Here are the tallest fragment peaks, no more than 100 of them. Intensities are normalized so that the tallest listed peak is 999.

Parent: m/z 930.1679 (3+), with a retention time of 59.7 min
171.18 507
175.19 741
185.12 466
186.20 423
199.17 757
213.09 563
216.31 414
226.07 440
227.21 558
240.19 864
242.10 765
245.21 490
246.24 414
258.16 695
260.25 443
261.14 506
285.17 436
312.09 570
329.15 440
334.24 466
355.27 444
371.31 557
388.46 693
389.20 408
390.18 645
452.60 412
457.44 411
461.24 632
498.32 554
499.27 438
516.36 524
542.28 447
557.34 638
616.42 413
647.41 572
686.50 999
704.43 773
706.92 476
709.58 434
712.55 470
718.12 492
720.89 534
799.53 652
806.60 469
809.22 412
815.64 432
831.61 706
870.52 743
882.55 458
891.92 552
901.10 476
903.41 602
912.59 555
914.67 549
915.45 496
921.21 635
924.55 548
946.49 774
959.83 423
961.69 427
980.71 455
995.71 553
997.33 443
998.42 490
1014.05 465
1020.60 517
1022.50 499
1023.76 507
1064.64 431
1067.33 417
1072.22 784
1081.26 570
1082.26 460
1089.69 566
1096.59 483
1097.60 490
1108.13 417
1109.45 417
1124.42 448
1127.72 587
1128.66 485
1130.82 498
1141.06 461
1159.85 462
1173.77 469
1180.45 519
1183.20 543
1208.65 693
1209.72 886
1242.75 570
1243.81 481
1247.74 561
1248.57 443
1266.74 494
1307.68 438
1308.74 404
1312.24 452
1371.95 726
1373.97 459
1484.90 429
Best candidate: KEFEISNLQSKIEDEQALGIQLQK
Certainty: confident, 98%
Also possible: nothing close
Modifications: none; Formula: C122H202N32O42; Calculated mass: 2787.4654 Da; Matched intensity: 21%; Cleavages seen: 13 of 23; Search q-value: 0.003; Protein: Myosin-2 (MYH2, Q9UKX2); Protein positions: 1089-1112; Species: Homo sapiens; Neutral mass: 2787.482 Da; Stretches of unproven order: K1-E2, F3-I5, S6-L8, S10-K11, E15-Q16, G19-I20, L22-K24
What each peak is: 258.16: b2, 388.46: y3, 498.32: y4-H2O, 516.36: y4, 647.41: b5, 686.50: y6, 709.58: b12^2, 799.53: y7, 831.61: b14^2, 870.52: y8, 914.67: y16^2, 924.55: precursor-H2O^3, 995.71: b17^2, 1089.69: b9, 1127.72: y10, 1128.66: y10 13C, 1242.75: y11, 1243.81: y11 13C, 1484.90: y13

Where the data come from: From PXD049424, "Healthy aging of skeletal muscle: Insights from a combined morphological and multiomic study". Species of origin: Homo sapiens. Recorded for this sample: material: skeletal muscle biopsy; clinical group: healthy (no neuromuscular disorder); extract: whole tissue protein lysate, tryptic digest. The digesting enzyme was trypsin. Instrument: Orbitrap Fusion Lumos, HCD. The fragment scans are low resolution (about ±0.5 m/z).